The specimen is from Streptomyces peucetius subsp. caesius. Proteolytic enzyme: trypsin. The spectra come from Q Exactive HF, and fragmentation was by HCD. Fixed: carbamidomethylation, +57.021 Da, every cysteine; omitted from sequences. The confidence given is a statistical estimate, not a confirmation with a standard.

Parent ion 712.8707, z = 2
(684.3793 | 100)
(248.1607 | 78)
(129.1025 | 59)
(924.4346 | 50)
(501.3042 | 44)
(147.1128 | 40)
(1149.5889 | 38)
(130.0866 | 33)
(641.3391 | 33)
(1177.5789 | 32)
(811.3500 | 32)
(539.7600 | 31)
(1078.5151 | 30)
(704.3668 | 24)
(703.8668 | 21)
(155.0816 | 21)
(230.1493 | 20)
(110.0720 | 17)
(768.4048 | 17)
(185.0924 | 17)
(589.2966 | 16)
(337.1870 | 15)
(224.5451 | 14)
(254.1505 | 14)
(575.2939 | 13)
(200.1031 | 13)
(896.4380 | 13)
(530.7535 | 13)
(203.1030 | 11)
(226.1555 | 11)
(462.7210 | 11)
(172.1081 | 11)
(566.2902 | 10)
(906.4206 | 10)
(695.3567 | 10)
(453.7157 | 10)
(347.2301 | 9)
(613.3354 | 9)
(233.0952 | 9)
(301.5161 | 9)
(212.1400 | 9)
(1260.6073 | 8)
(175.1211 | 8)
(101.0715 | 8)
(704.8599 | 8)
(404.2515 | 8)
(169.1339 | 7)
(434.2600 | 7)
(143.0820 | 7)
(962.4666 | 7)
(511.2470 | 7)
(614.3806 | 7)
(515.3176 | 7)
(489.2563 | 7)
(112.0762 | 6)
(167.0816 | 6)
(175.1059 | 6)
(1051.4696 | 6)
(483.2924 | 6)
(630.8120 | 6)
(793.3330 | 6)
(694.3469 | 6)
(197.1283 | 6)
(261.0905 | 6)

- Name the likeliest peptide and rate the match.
  EMAHRGELPGVTK [99%]

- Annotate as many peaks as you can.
  147.1128 (y1) | 248.1607 (y2) | 347.2301 (y3) | 404.2515 (y4) | 501.3042 (y5) | 614.3806 (y6) | 261.0905 (b2) | 811.3500 (b7) | 924.4346 (b8) | 462.7210 (b8++) | 511.2470 (b9++) | 1078.5151 (b10) | 539.7600 (b10++) | 1177.5789 (b11) | 589.2966 (b11++) | 129.1025 (y1-H2O) | 130.0866 (y1-NH3) | 230.1493 (y2-H2O) | 483.2924 (y5-H2O) | 793.3330 (b7-H2O) | 906.4206 (b8-H2O) | 453.7157 (b8-H2O++) | 530.7535 (b10-H2O++) | 1260.6073 (b12-H2O) | 630.8120 (b12-H2O++) | 233.0952 (a2) | 896.4380 (a8) | 1149.5889 (a11) | 703.8668 (precursor-H2O++) | 704.3668 (precursor-NH3++) | 155.0816 (internal PG) | 254.1505 (internal PGV) | 110.0720 (imm(H))

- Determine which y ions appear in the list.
  y1, y2, y3, y4, y5 and y6.